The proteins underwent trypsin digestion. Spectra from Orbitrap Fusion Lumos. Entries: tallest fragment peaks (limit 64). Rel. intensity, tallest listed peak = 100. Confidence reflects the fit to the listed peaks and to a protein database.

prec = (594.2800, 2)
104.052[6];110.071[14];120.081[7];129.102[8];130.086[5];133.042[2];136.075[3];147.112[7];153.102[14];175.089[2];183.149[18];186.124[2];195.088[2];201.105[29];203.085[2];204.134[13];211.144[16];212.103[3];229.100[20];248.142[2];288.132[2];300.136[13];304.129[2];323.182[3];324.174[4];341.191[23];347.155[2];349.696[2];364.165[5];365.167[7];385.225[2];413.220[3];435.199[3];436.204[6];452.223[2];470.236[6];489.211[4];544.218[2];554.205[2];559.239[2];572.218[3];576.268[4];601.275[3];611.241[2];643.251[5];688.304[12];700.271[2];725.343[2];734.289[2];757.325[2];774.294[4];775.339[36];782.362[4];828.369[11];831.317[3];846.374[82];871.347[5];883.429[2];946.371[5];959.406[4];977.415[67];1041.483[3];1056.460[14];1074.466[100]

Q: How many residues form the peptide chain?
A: Number of residues: 11.

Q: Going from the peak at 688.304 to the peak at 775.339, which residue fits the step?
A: The peaks are 87.035 apart, matching serine (S) with residue mass 87.032.

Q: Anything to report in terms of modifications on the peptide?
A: No modifications to list.

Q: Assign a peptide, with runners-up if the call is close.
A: LPMASSMEHGK, 0.99

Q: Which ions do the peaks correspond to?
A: 104.052: Imm-M | 110.071: Imm-H | 129.102: y1-H2O | 130.086: y1-NH3 | 147.112: y1 | 175.089: internal MA-CO | 183.149: a2 | 186.124: y2-H2O | 195.088: internal HG | 201.105: internal PM-CO | 203.085: internal MA | 204.134: y2 | 211.144: b2 | 229.100: internal PM | 300.136: internal PMA | 323.182: y3-H2O | 324.174: b3-H2O | 341.191: y3 | 385.225: a4 | 413.220: b4 | 452.223: y4-H2O | 470.236: y4 | 489.211: y9^2 | 601.275: y5 | 688.304: y6 | 757.325: y7-H2O | 775.339: y7 | 828.369: y8-H2O | 846.374: y8 | 959.406: y9-H2O | 977.415: y9 | 1056.460: y10-H2O | 1074.466: y10

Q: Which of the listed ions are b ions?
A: b2 and b4.